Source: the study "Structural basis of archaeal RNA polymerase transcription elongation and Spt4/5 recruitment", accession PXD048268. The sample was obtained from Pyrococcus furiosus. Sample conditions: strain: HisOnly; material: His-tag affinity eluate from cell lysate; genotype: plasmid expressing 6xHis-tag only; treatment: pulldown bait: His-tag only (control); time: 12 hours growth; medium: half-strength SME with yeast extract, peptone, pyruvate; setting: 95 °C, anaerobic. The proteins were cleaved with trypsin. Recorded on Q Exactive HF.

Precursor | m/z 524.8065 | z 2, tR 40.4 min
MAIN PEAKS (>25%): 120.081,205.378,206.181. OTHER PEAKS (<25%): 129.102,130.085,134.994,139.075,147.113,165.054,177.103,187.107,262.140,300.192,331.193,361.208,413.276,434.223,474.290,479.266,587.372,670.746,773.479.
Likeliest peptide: AGFSVLLVDK
How sure: confident, 99%
Alternatives: none
Modified residues: none | Formula: C49H81N11O14 | Calculated mass: 1047.5964 Da | Share of listed intensity explained: 53% | Bond coverage: 6 of 9 | Taxon: Pyrococcus furiosus | Order not fixed by the main ion series: A1-F3, S4-V5
Assigned peaks:
120.08	imm. F
129.10	y1-18
130.09	y1-17
147.11	y1
187.11	int(SV)
262.14	y2
300.19	int(SVL)
361.21	y3
413.28	int(SVLL)
474.29	y4
587.37	y5
773.48	y7